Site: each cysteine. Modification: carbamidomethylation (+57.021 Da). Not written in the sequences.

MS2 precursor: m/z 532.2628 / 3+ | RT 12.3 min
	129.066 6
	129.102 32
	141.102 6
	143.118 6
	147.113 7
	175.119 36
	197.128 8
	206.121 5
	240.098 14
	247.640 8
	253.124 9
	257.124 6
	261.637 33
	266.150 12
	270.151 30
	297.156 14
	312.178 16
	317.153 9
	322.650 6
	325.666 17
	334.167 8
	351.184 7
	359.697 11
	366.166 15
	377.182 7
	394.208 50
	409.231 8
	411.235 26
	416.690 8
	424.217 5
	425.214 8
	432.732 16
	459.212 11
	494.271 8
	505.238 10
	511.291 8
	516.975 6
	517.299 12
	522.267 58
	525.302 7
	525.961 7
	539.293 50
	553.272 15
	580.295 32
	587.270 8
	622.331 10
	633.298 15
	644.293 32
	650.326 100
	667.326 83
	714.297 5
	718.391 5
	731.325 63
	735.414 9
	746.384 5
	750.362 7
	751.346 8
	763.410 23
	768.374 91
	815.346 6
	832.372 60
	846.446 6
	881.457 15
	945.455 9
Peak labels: 175.119 is y(1); 257.124 is int. QQ; 266.150 is b(3); 297.156 is int. PAQ; 312.178 is y(2); 322.650 is y(5)(2+); 334.167 is y(6)-64(2+); 366.166 is y(6)(2+); 377.182 is b(4)-17; 394.208 is b(4); 416.690 is y(7)(2+); 425.214 is int. PAQQ; 459.212 is y(3); 494.271 is a(5); 505.238 is b(5)-17; 522.267 is b(5); 553.272 is int. PAQQQ; 580.295 is y(5)-64; 587.270 is y(4); 622.331 is a(6); 633.298 is b(6)-17; 644.293 is y(5); 650.326 is b(6); 667.326 is y(6)-64; 714.297 is y(6)-17; 731.325 is y(6); 735.414 is a(7); 746.384 is b(7)-17; 763.410 is b(7); 768.374 is y(7)-64; 815.346 is y(7)-17; 832.372 is y(7); 846.446 is b(8)-18; 881.457 is y(8)-64; 945.455 is y(8)
Hits:
1) PPAQQQITSGQM(ox)HR 0.99
Monoisotopic mass: 1593.7682 Da | Precursor error: -1.0 ppm | Matched intensity: 70% | Protein: Talin-1 (TLN1, Q9Y490) | Order not shown by the fragments: P1-A3

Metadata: The origin of the sample is Homo sapiens. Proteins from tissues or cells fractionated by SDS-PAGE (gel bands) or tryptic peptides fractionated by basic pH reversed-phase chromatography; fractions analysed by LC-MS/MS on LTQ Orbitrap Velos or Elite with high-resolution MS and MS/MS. Sample details: clinical group: histologically normal; time: adult; material: natural killer cells; extract: basic reversed-phase peptide fractionation; method: basic reversed-phase fractionation, LTQ Orbitrap Elite; fraction: 26. Ions fragmented via HCD.